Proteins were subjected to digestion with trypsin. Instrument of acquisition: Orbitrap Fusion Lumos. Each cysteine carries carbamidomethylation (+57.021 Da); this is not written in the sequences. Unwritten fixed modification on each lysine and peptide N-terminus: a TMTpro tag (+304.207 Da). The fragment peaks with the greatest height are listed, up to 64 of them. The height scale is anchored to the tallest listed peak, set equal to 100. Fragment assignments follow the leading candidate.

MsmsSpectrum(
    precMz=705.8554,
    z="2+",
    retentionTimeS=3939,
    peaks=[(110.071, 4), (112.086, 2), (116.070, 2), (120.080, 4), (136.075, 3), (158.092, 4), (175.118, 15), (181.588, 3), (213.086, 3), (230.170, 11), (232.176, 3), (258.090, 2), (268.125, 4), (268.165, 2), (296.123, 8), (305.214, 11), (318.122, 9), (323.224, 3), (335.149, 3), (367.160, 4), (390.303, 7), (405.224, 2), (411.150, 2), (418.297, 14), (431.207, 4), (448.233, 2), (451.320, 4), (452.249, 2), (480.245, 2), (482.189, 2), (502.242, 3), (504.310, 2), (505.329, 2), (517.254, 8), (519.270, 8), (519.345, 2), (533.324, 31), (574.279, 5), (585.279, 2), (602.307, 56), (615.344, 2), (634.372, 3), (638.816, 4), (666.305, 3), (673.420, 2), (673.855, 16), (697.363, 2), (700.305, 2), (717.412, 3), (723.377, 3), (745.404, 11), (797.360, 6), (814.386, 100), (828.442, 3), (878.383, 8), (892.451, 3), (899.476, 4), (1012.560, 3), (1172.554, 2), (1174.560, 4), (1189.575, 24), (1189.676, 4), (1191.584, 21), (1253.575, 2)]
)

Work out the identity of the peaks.
112.086  Imm-R-NH3
158.092  y_1-NH3
175.118  y_1
305.214  tag ion
318.122  y_2-NH3
335.149  y_2
390.303  a_1
418.297  b_1
431.207  y_3-NH3
448.233  y_3
502.242  y_4-NH3
505.329  a_2
519.270  y_4
533.324  b_2
602.307  y_5-CH4SO
666.305  y_5
673.855  precursor-CH4SO++
717.412  a_4
745.404  b_4
814.386  y_7-CH4SO
828.442  b_5-CH4SO
878.383  y_7
899.476  b_6-CH4SO
1012.560  b_7-CH4SO

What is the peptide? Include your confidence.
1. LDPDM(ox)ALCR | secure, 99%

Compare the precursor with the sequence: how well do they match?
Calculated m/z 705.8557 implies an error of -0.4 ppm.

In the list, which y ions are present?
y1, y2, y3, y4, y5 and y7.